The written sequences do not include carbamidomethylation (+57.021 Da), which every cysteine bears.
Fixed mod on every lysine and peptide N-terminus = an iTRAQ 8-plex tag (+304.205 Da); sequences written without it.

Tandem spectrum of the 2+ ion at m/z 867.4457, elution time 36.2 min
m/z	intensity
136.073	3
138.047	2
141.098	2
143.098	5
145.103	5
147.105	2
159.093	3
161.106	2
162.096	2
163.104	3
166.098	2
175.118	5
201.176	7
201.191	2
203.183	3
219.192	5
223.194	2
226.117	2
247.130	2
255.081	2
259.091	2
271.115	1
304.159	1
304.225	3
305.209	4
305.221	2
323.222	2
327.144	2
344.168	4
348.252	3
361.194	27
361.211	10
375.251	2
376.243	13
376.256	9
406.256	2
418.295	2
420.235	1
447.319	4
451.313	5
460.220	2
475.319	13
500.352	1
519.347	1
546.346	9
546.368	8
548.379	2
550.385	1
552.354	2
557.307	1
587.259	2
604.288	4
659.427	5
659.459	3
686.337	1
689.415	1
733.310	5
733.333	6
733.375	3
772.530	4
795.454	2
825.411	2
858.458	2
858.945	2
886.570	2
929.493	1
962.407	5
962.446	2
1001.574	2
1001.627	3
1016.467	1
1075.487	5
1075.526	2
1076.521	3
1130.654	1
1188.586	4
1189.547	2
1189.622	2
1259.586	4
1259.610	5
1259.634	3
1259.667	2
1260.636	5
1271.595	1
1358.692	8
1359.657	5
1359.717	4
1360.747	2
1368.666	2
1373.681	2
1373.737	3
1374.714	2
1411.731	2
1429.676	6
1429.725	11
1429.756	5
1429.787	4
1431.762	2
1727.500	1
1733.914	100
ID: AVALLNDEQDWR
Estimated probability: 0.99
Modifications: only the fixed ones
Elemental formula: C69[13C]7H120N21[15N]O24
Calculated mass: 1732.9051 Da
Error: -16.3 ppm
Matched intensity: 52%
Bond coverage: 10 of 11
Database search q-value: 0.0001
Measured neutral mass: 1732.877 Da
Order not shown by the fragments: Q9-D10
Peak labels: 175.118 [y(1)], 361.194 [y(2)], 604.288 [y(4)], 733.333 [y(5)], 962.407 [y(7)], 1075.487 [y(8)], 1188.586 [y(9)], 1259.610 [y(10)], 1358.692 [y(11)], 376.256 [b(1)], 475.319 [b(2)], 546.346 [b(3)], 659.427 [b(4)], 772.530 [b(5)], 886.570 [b(6)], 1001.574 [b(7)], 1130.654 [b(8)], 1373.737 [b(10)], 344.168 [y(2)-NH3], 587.259 [y(4)-NH3], 348.252 [a(1)], 447.319 [a(2)], 858.458 [precursor-H2O^2], 858.945 [precursor-NH3^2], 1733.914 [precursor], 159.093 [immonium W]

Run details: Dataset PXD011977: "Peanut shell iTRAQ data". Sample source (organism): Arachis hypogaea. The sample: run type: fraction series; material: shell; extract: high-pH reversed-phase peptide fraction; itraq channels: mixed treatment conditions. The digest was prepared with trypsin. Data were collected on TripleTOF 5600.